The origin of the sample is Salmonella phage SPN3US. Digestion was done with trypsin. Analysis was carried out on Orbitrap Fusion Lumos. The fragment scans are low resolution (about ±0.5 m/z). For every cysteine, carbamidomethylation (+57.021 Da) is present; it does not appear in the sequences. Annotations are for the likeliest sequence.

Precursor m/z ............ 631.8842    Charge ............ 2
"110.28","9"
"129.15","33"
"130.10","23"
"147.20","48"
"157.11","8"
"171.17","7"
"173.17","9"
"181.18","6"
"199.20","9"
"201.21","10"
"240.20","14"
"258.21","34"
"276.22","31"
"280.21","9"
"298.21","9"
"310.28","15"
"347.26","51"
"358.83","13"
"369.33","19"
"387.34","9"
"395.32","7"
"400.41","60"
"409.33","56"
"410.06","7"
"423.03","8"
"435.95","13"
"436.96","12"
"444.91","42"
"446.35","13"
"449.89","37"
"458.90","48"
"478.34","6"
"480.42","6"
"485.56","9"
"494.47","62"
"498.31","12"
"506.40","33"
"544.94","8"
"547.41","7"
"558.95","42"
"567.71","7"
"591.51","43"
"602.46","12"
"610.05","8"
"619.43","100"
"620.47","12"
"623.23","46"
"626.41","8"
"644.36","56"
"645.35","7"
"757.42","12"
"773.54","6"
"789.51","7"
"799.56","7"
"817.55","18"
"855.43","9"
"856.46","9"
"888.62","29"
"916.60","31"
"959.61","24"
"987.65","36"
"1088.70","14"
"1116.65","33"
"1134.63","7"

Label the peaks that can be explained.
y1	147.20
y2	276.22
y3	347.26
y4	446.35
y5	547.41
y6	644.36
y7	757.42
b3	369.33
b4	506.40
b5	619.43
b5++	310.28
b6++	358.83
b7	817.55
b7++	409.33
b8	916.60
b8++	458.90
b9	987.65
b9++	494.47
b10	1116.65
b10++	558.95
y2-H2O	258.21
y6-H2O	626.41
y10-H2O++	544.94
b5-NH3	602.46
b7-H2O	799.56
a4	478.34
a7	789.51
a8	888.62
a1 or y1-H2O	129.15
y10-H2O or a10	1088.70
parent-H2O++	623.23
imm H	110.28
b5 M+1	620.47
y6 M+1	645.35

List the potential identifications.
1. RVLHLPTVAEK: 0.99

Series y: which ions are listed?
y1, y2, y3, y4, y5, y6 and y7.

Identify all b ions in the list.
b3, b4, b5, b6, b7, b8, b9 and b10.

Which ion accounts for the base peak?
For m/z 619.43, the assignment is b5: the first 5 residues (RVLHL), charge 1+.